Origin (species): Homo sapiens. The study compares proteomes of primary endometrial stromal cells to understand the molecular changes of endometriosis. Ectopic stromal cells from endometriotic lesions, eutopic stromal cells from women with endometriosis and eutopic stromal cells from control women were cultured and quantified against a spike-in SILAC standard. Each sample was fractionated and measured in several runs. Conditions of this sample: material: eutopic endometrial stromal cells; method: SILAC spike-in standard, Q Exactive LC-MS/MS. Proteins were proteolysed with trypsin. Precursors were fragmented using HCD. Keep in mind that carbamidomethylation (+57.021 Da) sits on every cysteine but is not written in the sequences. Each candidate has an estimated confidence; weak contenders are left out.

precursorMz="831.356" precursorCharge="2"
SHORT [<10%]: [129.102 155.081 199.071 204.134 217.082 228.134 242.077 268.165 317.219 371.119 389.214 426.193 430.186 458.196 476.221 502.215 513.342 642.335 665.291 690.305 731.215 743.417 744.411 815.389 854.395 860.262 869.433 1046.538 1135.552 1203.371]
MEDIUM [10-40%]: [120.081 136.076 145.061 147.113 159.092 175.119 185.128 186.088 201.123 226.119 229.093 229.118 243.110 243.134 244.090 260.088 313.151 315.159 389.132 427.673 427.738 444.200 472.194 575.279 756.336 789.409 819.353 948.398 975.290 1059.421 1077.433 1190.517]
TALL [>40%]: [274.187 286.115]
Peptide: (carb)-GQGWLEEEDGEDVR, probability 0.99
Mods: carbamylation on the N-terminus; Chemical formula: C68H100N20O29; Calculated mass: 1660.6965 Da; Matched intensity: 50%; Cleavages seen: 11 of 13; Protein match: Myosin light chain kinase, smooth muscle (MYLK, Q15746); Residues: 857-870; Protein's organism: Homo sapiens; Neutral mass: 1660.697 Da
Assignments:
ion	m/z
immonium W	159.092
y1	175.119
int QG	186.088
b2	229.093
int LE	243.134
y2	274.187
b3	286.115
y3	389.214
a4	444.200
b4	472.194
y5	575.279
y6	690.305
y7	819.353
y8	948.398
y9-H2O	1059.421
y9	1077.433
y10	1190.517